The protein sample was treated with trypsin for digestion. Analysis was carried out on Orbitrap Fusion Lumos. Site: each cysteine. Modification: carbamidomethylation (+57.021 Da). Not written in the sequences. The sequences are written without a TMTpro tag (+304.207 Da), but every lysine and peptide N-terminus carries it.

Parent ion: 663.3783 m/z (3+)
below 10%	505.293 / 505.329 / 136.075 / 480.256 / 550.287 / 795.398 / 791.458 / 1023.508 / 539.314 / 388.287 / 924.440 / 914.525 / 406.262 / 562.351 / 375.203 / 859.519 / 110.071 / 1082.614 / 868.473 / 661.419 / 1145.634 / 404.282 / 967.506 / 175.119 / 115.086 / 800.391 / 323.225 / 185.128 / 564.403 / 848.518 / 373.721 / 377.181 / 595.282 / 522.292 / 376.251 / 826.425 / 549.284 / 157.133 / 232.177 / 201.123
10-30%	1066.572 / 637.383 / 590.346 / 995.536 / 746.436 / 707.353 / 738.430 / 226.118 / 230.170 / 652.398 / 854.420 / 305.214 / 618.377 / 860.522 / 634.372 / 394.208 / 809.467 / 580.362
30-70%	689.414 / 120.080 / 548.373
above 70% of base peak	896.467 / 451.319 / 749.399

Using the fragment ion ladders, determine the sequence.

The precursor has m/z 663.3783 and charge 3+, which gives a neutral mass of 1987.113 Da.

The y-ion series, read from the C-terminus, with a start of 19.018 (water plus a proton):
y1 451.319: +432.301 = K(+304.21)
y2 580.362: +129.043 = E
y3 637.383: +57.021 = G
y4 738.430: +101.047 = T
y5 809.467: +71.037 = A
How far from the last y ion to MH+? 1178.65 = residues not identified by this step

b series | from N-terminus | start H+ (1.007):
b1 406.262: +405.255 = T with the terminal +304.21
b2 505.329: +99.067 = V
b3 634.372: +129.043 = E
b4 749.399: +115.027 = maybe D
b5 896.467: +147.068 = F
b6 995.536: +99.069 = V
b7 1066.572: +71.036 = A

Given the precursor mass, the b ion at 1066.572 and the y ion at 809.467 break bonds that are 113.09 apart: L/I

From these steps alone: TVE[gap 115.027]FVALATGEK. I and L are not distinguished.

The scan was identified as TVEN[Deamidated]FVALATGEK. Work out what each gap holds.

- N[Deamidated]: calculated 115.027, observed 115.027
Whole peptide: calculated 1987.112 Da, measured 1987.113.

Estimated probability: 99%
Ion assignments: {"120.080": "imm F", "157.133": "internal-AL-CO", "185.128": "internal-AL", "305.214": "tag ion", "406.262": "b1", "451.319": "y1", "505.329": "b2", "562.351": "y2-H2O", "580.362": "y2", "634.372": "b3", "637.383": "y3", "738.430": "y4", "749.399": "b4", "791.458": "y5-H2O", "809.467": "y5", "868.473": "a5", "896.467": "b5", "995.536": "b6", "1066.572": "b7"}